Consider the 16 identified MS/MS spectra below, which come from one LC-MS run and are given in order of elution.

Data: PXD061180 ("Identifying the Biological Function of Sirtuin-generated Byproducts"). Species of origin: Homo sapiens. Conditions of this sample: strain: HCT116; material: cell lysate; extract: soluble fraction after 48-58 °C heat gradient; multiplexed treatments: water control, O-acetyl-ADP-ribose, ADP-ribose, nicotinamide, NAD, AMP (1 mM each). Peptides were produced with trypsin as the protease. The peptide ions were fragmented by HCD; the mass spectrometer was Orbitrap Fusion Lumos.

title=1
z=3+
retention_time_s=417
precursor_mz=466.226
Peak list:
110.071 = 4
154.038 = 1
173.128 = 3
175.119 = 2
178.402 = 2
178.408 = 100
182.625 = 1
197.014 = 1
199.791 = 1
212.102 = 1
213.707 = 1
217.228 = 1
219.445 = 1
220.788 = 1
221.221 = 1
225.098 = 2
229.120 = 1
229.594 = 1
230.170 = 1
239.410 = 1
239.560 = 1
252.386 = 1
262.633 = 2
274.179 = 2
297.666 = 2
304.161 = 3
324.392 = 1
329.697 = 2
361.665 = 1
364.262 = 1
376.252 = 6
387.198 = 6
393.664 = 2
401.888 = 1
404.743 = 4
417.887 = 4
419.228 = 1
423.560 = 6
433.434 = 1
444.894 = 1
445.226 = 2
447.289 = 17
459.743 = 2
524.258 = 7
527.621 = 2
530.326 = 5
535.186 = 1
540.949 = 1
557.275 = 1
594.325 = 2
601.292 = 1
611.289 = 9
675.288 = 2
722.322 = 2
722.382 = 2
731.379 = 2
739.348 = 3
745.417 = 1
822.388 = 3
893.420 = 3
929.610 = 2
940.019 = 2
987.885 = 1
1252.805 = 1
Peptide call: [TMTpro]-AAM[Oxidation]QSHM[Oxidation]ER (0.99)
Theoretical neutral mass: 1395.6560 Da
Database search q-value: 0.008
Labelled peaks: 110.071 = imm H | 175.119 = y(1)+ | 304.161 = y(2)+ | 376.252 = b(1)+ | 387.198 = y(3)-CH4SO+ | 393.664 = y(6)-NH3++ | 444.894 = precursor-CH4SO+++ | 445.226 = precursor-CH4SO+++ 13C | 447.289 = b(2)+ | 524.258 = y(4)-CH4SO+ | 530.326 = b(3)-CH4SO+ | 594.325 = b(3)+ | 611.289 = y(5)-CH4SO+ | 675.288 = y(5)+ | 722.382 = b(4)+ | 739.348 = y(6)-CH4SO+ | 745.417 = b(5)-CH4SO+

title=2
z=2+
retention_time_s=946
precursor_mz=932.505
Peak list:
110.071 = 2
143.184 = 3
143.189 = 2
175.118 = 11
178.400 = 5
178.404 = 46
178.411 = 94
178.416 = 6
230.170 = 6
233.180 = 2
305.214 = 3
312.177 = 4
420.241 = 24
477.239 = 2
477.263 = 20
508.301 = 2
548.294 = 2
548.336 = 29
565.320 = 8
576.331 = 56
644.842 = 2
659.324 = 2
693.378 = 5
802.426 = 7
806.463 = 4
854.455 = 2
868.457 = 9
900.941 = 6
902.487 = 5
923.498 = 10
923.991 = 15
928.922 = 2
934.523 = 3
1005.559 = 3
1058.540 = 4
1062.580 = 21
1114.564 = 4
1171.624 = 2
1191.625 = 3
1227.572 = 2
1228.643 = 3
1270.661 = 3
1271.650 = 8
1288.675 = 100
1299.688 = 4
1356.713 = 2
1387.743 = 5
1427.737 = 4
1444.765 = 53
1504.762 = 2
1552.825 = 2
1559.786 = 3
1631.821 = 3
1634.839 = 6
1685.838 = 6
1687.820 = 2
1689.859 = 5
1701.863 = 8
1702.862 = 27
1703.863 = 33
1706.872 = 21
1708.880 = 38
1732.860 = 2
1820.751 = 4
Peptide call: [TMTpro]-DGVPEGAQLQGPVHR (0.99)
Theoretical neutral mass: 1862.9923 Da
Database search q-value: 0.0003
Labelled peaks: 110.071 = imm H | 175.118 = y(1)+ | 305.214 = cleaved tag | 312.177 = y(2)+ | 420.241 = b(1)+ | 477.263 = b(2)+ | 508.301 = y(4)+ | 548.294 = y(5)-NH3+ | 548.336 = a(3)+ | 565.320 = y(5)+ | 576.331 = b(3)+ | 644.842 = y(12)++ | 693.378 = y(6)+ | 802.426 = b(5)+ | 806.463 = y(7)+ | 923.498 = precursor-H2O++ | 923.991 = precursor-NH3++ | 934.523 = y(8)+ | 1005.559 = y(9)+ | 1058.540 = b(8)+ | 1062.580 = y(10)+ | 1171.624 = b(9)+ | 1191.625 = y(11)+ | 1270.661 = y(12)-H2O+ | 1271.650 = y(12)-NH3+ | 1288.675 = y(12)+ | 1299.688 = b(10)+ | 1356.713 = b(11)+ | 1387.743 = y(13)+ | 1427.737 = y(14)-NH3+ | 1444.765 = y(14)+ | 1552.825 = b(13)+

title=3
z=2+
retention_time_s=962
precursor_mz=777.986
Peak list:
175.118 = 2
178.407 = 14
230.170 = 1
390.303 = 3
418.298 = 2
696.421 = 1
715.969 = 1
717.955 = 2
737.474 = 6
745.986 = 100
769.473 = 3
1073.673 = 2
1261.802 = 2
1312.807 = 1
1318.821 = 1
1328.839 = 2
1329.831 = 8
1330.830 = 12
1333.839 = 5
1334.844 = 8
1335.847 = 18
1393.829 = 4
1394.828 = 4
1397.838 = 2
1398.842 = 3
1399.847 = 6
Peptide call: [TMTpro]-IM[Oxidation]K[TMTpro]AQALR (0.90)
Theoretical neutral mass: 1553.9573 Da
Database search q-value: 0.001
Labelled peaks: 175.118 = y(1)+ | 390.303 = a(1)+ | 418.298 = b(1)+ | 745.986 = precursor-CH4SO++ | 769.473 = precursor-NH3++ | 1073.673 = y(7)-CH4SO+

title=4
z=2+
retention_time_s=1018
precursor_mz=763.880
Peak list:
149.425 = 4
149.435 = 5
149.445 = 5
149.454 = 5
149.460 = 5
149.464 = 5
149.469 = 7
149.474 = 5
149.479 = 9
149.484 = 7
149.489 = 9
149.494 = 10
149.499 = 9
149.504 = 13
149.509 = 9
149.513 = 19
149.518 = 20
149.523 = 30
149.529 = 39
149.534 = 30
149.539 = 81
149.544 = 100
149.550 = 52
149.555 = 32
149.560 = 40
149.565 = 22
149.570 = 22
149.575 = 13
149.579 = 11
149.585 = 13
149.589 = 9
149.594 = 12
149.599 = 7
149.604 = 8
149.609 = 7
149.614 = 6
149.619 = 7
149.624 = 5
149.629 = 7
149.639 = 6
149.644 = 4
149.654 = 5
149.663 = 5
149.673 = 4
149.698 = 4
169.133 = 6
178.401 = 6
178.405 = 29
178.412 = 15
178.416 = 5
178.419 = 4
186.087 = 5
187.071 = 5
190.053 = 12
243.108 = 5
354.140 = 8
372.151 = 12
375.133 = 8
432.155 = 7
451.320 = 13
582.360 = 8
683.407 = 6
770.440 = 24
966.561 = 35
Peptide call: [Acetyl]-M[Oxidation]QGGEPVSTMK[TMTpro] (0.90)
Theoretical neutral mass: 1525.7441 Da
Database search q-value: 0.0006
Labelled peaks: 190.053 = b(1)+ | 375.133 = b(3)+ | 432.155 = b(4)+ | 451.320 = y(1)+ | 582.360 = y(2)+ | 683.407 = y(3)+ | 770.440 = y(4)+ | 966.561 = y(6)+

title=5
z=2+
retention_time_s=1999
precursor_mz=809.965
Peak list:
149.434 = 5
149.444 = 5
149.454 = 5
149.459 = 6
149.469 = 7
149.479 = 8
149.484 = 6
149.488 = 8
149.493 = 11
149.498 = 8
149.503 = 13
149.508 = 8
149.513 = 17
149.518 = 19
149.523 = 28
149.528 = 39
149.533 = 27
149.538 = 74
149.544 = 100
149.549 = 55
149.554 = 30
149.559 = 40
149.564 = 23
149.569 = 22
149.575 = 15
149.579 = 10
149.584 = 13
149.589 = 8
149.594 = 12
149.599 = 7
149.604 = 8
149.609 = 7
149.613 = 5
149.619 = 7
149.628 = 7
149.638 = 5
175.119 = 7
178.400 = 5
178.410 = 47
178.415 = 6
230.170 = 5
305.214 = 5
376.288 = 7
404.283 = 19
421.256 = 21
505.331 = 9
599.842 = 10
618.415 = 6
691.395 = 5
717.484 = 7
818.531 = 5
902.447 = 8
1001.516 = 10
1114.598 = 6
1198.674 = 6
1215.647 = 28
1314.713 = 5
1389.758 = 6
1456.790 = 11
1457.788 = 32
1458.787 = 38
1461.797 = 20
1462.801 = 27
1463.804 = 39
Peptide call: [TMTpro]-VTIVTHQDVFR (0.90)
Theoretical neutral mass: 1617.9163 Da
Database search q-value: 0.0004
Labelled peaks: 175.119 = y(1)+ | 305.214 = cleaved tag | 376.288 = a(1)+ | 404.283 = b(1)+ | 421.256 = y(3)+ | 505.331 = b(2)+ | 599.842 = b(8)++ | 618.415 = b(3)+ | 717.484 = b(4)+ | 818.531 = b(5)+ | 902.447 = y(7)+ | 1001.516 = y(8)+ | 1114.598 = y(9)+ | 1198.674 = b(8)+ | 1215.647 = y(10)+

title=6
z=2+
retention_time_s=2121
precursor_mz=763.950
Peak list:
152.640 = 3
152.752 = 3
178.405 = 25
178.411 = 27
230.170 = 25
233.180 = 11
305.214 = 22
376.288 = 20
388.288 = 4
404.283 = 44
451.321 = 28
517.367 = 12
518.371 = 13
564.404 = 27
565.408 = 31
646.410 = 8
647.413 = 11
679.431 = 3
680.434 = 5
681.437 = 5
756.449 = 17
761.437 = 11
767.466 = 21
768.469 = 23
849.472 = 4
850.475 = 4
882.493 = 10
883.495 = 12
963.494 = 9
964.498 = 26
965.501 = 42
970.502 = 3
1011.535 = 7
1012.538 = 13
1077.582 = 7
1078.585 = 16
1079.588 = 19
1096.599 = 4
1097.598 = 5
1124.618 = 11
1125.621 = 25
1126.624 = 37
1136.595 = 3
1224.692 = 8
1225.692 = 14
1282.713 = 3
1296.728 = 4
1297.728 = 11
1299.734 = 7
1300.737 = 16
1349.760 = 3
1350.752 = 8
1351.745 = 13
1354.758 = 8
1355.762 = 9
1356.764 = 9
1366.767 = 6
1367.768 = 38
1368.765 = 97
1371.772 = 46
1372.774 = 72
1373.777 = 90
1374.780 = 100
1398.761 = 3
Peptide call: [TMTpro]-VLEDSDLK[TMTpro] (0.90)
Theoretical neutral mass: 1525.8849 Da
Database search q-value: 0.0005
Labelled peaks: 305.214 = cleaved tag | 376.288 = a(1)+ | 404.283 = b(1)+ | 451.321 = y(1)+ | 517.367 = b(2)+ | 564.404 = y(2)+ | 646.410 = b(3)+ | 679.431 = y(3)+ | 761.437 = b(4)+ | 963.494 = b(6)+

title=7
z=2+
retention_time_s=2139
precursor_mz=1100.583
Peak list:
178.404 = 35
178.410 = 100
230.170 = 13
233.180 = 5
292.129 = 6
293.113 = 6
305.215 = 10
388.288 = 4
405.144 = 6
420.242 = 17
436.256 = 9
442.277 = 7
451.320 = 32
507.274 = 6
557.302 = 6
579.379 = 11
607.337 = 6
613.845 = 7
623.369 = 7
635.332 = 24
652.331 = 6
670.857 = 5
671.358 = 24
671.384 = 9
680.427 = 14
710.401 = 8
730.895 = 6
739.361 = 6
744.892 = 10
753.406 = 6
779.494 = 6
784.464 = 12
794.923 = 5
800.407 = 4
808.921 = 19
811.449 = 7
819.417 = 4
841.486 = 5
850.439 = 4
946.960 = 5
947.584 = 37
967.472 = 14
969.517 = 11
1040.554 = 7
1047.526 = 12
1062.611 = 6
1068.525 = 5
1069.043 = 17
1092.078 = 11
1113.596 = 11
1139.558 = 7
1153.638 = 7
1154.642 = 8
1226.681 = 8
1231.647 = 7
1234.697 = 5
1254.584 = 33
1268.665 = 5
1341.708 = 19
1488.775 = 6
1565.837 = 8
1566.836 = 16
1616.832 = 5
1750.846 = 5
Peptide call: [TMTpro]-DSQPSLDLASATSGDK[TMTpro] (0.99)
Theoretical neutral mass: 2199.1516 Da
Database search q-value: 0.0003
Labelled peaks: 305.215 = cleaved tag | 420.242 = b(1)+ | 451.320 = y(1)+ | 507.274 = b(2)+ | 607.337 = a(3)+ | 623.369 = y(3)+ | 635.332 = b(3)+ | 710.401 = y(4)+ | 811.449 = y(5)+ | 819.417 = b(5)+ | 969.517 = y(7)+ | 1040.554 = y(8)+ | 1047.526 = b(7)+ | 1092.078 = precursor-NH3++ | 1153.638 = y(9)+ | 1154.642 = y(9)+ 13C | 1231.647 = b(9)+ | 1268.665 = y(10)+ | 1565.837 = y(13)+

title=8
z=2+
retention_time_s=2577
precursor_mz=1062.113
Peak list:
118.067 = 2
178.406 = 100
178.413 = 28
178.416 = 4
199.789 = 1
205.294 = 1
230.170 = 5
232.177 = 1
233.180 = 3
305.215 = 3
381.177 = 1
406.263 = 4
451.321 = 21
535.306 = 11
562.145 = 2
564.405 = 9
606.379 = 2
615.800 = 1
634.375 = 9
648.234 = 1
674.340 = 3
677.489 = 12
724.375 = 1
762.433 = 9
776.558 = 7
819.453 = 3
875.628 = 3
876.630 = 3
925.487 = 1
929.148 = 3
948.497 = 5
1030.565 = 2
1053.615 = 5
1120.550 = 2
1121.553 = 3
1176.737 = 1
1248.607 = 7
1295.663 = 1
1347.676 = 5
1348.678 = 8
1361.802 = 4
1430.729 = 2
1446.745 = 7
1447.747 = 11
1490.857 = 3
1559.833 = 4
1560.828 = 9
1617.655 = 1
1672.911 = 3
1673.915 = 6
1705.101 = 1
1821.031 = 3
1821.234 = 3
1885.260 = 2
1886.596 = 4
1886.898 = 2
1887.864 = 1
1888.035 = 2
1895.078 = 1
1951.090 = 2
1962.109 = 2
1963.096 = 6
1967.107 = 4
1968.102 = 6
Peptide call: [TMTpro]-TEVQGEDGQVVLIK[TMTpro] (0.99)
Theoretical neutral mass: 2122.2131 Da
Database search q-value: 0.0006
Labelled peaks: 305.215 = cleaved tag | 406.263 = b(1)+ | 451.321 = y(1)+ | 535.306 = b(2)+ | 564.405 = y(2)+ | 606.379 = a(3)+ | 634.375 = b(3)+ | 677.489 = y(3)+ | 762.433 = b(4)+ | 776.558 = y(4)+ | 819.453 = b(5)+ | 875.628 = y(5)+ | 876.630 = y(5)+ 13C | 948.497 = b(6)+ | 1120.550 = b(8)+ | 1248.607 = b(9)+ | 1347.676 = b(10)+ | 1348.678 = b(10)+ 13C | 1361.802 = y(10)+ | 1446.745 = b(11)+ | 1447.747 = b(11)+ 13C | 1559.833 = b(12)+ | 1672.911 = b(13)+ | 1673.915 = b(13)+ 13C

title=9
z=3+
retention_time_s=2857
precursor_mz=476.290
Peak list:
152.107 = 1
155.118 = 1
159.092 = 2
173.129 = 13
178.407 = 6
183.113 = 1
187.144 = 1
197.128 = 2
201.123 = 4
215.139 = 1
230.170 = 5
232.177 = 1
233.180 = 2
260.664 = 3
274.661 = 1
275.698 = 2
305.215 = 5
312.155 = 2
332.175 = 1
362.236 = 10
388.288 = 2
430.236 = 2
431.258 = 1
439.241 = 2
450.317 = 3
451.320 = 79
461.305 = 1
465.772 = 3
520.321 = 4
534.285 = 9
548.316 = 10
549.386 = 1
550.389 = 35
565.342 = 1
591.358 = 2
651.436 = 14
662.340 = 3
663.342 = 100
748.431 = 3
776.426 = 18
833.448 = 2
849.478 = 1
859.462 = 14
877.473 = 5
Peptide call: [TMTpro]-GWDLTVK[TMTpro] (0.99)
Theoretical neutral mass: 1425.8477 Da
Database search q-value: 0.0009
Labelled peaks: 159.092 = imm W | 173.129 = int TV-CO | 183.113 = int TV-H2O | 187.144 = int LT-CO | 197.128 = int LT-H2O | 201.123 = int TV | 215.139 = int LT | 275.698 = y(2)++ | 305.215 = cleaved tag | 362.236 = b(1)+ | 451.320 = y(1)+ | 520.321 = a(2)+ | 548.316 = b(2)+ | 550.389 = y(2)+ | 651.436 = y(3)+ | 663.342 = b(3)+ | 748.431 = a(4)+ | 776.426 = b(4)+ | 849.478 = a(5)+ | 859.462 = b(5)-H2O+ | 877.473 = b(5)+

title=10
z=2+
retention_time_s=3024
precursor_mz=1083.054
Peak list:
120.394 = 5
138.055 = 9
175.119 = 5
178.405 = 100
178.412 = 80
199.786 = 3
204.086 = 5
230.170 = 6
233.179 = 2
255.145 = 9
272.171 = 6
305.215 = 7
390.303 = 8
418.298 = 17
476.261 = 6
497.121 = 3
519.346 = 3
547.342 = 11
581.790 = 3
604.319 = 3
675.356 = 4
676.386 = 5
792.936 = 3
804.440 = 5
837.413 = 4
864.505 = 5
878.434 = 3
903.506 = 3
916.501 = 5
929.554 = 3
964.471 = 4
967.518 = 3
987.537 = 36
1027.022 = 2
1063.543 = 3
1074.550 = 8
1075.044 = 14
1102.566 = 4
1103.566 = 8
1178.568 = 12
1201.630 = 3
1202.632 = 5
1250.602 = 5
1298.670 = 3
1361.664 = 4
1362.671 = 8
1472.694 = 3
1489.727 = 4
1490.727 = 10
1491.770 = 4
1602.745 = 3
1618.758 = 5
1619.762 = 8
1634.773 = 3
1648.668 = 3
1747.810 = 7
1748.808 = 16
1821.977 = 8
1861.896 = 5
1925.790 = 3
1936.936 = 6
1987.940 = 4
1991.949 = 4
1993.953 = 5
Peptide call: [TMTpro]-LEEQC[Carbamidomethyl]VDALQAQGFPR (0.99)
Theoretical neutral mass: 2164.0907 Da
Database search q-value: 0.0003
Labelled peaks: 175.119 = y(1)+ | 255.145 = y(2)-NH3+ | 272.171 = y(2)+ | 305.215 = cleaved tag | 390.303 = a(1)+ | 418.298 = b(1)+ | 476.261 = y(4)+ | 519.346 = a(2)+ | 547.342 = b(2)+ | 604.319 = y(5)+ | 675.356 = y(6)+ | 676.386 = b(3)+ | 804.440 = b(4)+ | 916.501 = y(8)+ | 964.471 = b(5)+ | 987.537 = y(9)+ | 1063.543 = b(6)+ | 1074.550 = precursor-NH3++ | 1075.044 = precursor-NH3++ 13C | 1102.566 = y(10)+ | 1178.568 = b(7)+ | 1201.630 = y(11)+ | 1202.632 = y(11)+ 13C | 1361.664 = y(12)+ | 1472.694 = y(13)-NH3+ | 1489.727 = y(13)+ | 1618.758 = y(14)+ | 1619.762 = y(14)+ 13C | 1747.810 = y(15)+

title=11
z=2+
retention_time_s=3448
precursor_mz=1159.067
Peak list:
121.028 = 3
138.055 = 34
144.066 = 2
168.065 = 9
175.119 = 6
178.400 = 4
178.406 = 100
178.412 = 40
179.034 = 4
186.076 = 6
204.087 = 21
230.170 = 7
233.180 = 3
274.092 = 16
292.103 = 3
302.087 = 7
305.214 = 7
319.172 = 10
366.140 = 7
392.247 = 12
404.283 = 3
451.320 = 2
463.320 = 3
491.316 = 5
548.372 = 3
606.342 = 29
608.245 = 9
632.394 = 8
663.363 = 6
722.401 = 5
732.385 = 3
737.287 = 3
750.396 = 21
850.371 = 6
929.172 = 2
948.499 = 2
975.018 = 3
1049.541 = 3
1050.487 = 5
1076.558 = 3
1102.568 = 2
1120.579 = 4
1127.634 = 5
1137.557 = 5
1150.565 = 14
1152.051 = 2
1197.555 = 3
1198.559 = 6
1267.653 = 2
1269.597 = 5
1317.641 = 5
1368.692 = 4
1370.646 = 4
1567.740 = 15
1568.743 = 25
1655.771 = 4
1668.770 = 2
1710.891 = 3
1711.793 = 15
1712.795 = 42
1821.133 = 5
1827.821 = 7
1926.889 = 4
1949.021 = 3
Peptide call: [TMTpro]-SVDGSPTTAFTVLEC[Carbamidomethyl]EGSR (0.99)
Theoretical neutral mass: 2316.1228 Da
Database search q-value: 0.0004
Labelled peaks: 175.119 = y(1)+ | 305.214 = cleaved tag | 319.172 = y(3)+ | 392.247 = b(1)+ | 463.320 = a(2)+ | 491.316 = b(2)+ | 606.342 = b(3)+ | 608.245 = y(5)+ | 663.363 = b(4)+ | 722.401 = a(5)+ | 732.385 = b(5)-H2O+ | 737.287 = y(6)+ | 750.396 = b(5)+ | 850.371 = y(7)+ | 948.499 = b(7)+ | 1049.541 = b(8)+ | 1050.487 = y(9)+ | 1102.568 = b(9)-H2O+ | 1120.579 = b(9)+ | 1197.555 = y(10)+ | 1267.653 = b(10)+ | 1368.692 = b(11)+ | 1567.740 = y(14)+ | 1568.743 = y(14)+ 13C | 1711.793 = y(16)+

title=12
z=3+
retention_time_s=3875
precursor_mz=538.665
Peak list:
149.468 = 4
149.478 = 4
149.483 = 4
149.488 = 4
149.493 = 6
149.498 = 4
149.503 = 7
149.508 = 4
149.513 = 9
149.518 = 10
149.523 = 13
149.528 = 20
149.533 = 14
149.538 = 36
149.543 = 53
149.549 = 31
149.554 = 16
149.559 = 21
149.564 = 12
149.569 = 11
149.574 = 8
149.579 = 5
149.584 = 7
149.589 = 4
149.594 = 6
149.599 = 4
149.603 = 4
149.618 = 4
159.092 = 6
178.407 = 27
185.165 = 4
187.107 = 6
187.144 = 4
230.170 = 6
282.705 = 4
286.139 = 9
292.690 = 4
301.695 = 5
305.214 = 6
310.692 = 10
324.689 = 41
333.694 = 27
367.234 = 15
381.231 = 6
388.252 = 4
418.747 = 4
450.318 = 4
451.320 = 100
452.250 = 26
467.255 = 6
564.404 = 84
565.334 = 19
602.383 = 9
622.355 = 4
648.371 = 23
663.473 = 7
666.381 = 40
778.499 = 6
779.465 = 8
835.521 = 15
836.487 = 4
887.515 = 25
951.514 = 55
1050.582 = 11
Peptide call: [TMTpro]-M[Oxidation]LTIGDVIK[TMTpro] (0.99)
Theoretical neutral mass: 1612.9719 Da
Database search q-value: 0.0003
Labelled peaks: 282.705 = y(2)++ | 286.139 = int IGD | 305.214 = cleaved tag | 388.252 = y(8)+++ | 451.320 = y(1)+ | 452.250 = b(1)+ | 564.404 = y(2)+ | 565.334 = b(2)+ | 602.383 = b(3)-CH4SO+ | 648.371 = b(3)-H2O+ | 663.473 = y(3)+ | 666.381 = b(3)+ | 778.499 = y(4)+ | 779.465 = b(4)+ | 835.521 = y(5)+ | 836.487 = b(5)+ | 887.515 = b(6)-CH4SO+ | 951.514 = b(6)+ | 1050.582 = b(7)+

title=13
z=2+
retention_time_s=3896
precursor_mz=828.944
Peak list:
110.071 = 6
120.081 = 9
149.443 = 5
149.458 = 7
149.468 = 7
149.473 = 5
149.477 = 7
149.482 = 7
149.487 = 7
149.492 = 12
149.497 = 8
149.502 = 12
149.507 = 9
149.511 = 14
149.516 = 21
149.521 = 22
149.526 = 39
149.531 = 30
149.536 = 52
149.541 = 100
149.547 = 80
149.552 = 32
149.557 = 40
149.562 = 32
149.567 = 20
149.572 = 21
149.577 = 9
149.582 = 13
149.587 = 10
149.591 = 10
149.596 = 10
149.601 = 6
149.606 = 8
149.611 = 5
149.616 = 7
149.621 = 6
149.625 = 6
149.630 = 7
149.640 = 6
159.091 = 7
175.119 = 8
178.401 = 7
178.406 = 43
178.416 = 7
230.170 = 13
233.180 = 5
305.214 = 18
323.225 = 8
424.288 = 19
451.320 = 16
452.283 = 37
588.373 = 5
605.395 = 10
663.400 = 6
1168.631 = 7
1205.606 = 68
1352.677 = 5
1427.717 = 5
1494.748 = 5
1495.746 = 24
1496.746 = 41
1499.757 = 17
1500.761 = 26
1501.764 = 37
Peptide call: [TMTpro]-FPGQSSFLWQR (0.90)
Theoretical neutral mass: 1655.8745 Da
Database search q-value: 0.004
Labelled peaks: 120.081 = imm F | 159.091 = imm W | 175.119 = y(1)+ | 305.214 = cleaved tag | 424.288 = a(1)+ | 452.283 = b(1)+ | 1168.631 = b(8)+ | 1205.606 = y(10)+

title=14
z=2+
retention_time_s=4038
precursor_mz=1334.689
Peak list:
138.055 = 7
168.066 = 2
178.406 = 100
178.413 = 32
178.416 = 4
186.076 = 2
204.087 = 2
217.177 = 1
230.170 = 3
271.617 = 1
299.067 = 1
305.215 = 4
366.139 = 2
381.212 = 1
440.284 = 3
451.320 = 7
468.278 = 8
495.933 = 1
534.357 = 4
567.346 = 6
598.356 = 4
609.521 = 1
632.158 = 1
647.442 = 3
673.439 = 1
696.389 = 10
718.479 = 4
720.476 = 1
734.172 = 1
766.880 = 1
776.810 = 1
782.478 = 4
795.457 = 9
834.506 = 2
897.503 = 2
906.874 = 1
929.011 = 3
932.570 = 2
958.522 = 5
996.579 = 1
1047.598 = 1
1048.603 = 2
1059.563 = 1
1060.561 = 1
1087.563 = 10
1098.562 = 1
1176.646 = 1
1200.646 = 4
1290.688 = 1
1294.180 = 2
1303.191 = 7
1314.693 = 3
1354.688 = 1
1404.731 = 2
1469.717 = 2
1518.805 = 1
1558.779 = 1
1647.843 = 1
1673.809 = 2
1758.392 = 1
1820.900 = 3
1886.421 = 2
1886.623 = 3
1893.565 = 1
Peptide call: [TMTpro]-YVEVYEINNEDVDALM[Oxidation]K[TMTpro] (0.99)
Theoretical neutral mass: 2667.3599 Da
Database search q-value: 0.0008
Labelled peaks: 305.215 = cleaved tag | 440.284 = a(1)+ | 451.320 = y(1)+ | 468.278 = b(1)+ | 534.357 = y(2)-CH4SO+ | 567.346 = b(2)+ | 598.356 = y(2)+ | 647.442 = y(3)-CH4SO+ | 696.389 = b(3)+ | 718.479 = y(4)-CH4SO+ | 782.478 = y(4)+ | 795.457 = b(4)+ | 897.503 = y(5)+ | 932.570 = y(6)-CH4SO+ | 958.522 = b(5)+ | 996.579 = y(6)+ | 1047.598 = y(7)-CH4SO+ | 1048.603 = y(7)-CH4SO+ 13C | 1059.563 = a(6)+ | 1060.561 = a(6)+ 13C | 1087.563 = b(6)+ | 1176.646 = y(8)-CH4SO+ | 1200.646 = b(7)+ | 1290.688 = y(9)-CH4SO+ | 1314.693 = b(8)+ | 1354.688 = y(9)+ | 1404.731 = y(10)-CH4SO+

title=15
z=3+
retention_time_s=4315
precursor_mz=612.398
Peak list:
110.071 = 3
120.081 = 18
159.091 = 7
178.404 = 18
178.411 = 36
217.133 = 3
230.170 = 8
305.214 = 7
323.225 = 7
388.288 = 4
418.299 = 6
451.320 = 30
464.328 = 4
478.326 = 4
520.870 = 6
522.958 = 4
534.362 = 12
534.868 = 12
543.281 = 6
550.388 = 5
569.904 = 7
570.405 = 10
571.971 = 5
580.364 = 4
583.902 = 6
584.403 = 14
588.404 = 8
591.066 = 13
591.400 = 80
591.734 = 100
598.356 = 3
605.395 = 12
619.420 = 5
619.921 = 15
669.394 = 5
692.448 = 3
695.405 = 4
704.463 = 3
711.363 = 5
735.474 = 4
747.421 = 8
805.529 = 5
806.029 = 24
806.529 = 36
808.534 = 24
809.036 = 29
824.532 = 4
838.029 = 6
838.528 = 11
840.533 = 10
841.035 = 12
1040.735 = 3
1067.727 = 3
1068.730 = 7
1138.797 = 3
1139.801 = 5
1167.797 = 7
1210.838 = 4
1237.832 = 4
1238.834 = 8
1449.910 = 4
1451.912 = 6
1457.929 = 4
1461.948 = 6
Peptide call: [TMTpro]-LRPLGLLVAM[Oxidation]K[TMTpro] (0.90)
Theoretical neutral mass: 1834.1723 Da
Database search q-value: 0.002
Labelled peaks: 305.214 = cleaved tag | 418.299 = b(1)+ | 451.320 = y(1)+ | 534.362 = b(7)++ | 534.868 = b(7)++ 13C | 583.902 = b(8)++ | 591.066 = precursor-CH4SO+++ | 598.356 = y(2)+ | 605.395 = y(3)-CH4SO+ | 619.420 = b(9)++ | 669.394 = y(3)+ | 704.463 = y(4)-CH4SO+ | 824.532 = b(5)-NH3+ | 1067.727 = b(7)+ | 1237.832 = b(9)+

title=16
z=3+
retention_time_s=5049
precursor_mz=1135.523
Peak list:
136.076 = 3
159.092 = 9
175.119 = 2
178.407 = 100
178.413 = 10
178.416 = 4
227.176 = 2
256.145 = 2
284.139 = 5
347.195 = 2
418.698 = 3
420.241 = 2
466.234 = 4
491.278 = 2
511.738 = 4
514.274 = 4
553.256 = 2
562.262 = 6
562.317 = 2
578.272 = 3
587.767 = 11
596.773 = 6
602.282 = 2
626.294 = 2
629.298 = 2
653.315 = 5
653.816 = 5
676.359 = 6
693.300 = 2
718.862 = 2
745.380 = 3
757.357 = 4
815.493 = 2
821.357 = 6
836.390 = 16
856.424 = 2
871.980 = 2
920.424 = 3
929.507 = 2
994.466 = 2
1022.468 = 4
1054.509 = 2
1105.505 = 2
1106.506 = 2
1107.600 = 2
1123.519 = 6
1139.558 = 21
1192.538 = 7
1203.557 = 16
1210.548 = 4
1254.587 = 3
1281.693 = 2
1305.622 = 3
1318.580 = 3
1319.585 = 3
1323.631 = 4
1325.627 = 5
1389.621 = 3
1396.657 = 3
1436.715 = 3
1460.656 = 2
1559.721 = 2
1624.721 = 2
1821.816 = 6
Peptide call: [TMTpro]-DAANC[Carbamidomethyl]WTSLLESEYAADPWVQDQM[Oxidation]QR (0.99)
Theoretical neutral mass: 3403.5410 Da
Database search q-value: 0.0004
Labelled peaks: 136.076 = imm Y | 159.092 = imm W | 175.119 = y(1)+ | 420.241 = b(1)+ | 491.278 = b(2)+ | 514.274 = y(4)-CH4SO+ | 562.317 = b(3)+ | 578.272 = y(4)+ | 602.282 = y(9)++ | 626.294 = int PWVQD | 629.298 = y(5)-CH4SO+ | 676.359 = b(4)+ | 693.300 = y(5)+ | 757.357 = y(6)-CH4SO+ | 821.357 = y(6)+ | 836.390 = b(5)+ | 856.424 = y(7)-CH4SO+ | 920.424 = y(7)+ | 1022.468 = b(6)+ | 1105.505 = b(7)-H2O+ | 1106.506 = y(8)+ | 1123.519 = b(7)+ | 1139.558 = y(9)-CH4SO+ | 1192.538 = b(8)-H2O+ | 1203.557 = y(9)+ | 1210.548 = b(8)+ | 1254.587 = y(10)-CH4SO+ | 1305.622 = b(9)-H2O+ | 1318.580 = y(10)+ | 1319.585 = y(10)+ 13C | 1323.631 = b(9)+ | 1325.627 = y(11)-CH4SO+ | 1389.621 = y(11)+ | 1396.657 = y(12)-CH4SO+ | 1436.715 = b(10)+ | 1460.656 = y(12)+ | 1559.721 = y(13)-CH4SO+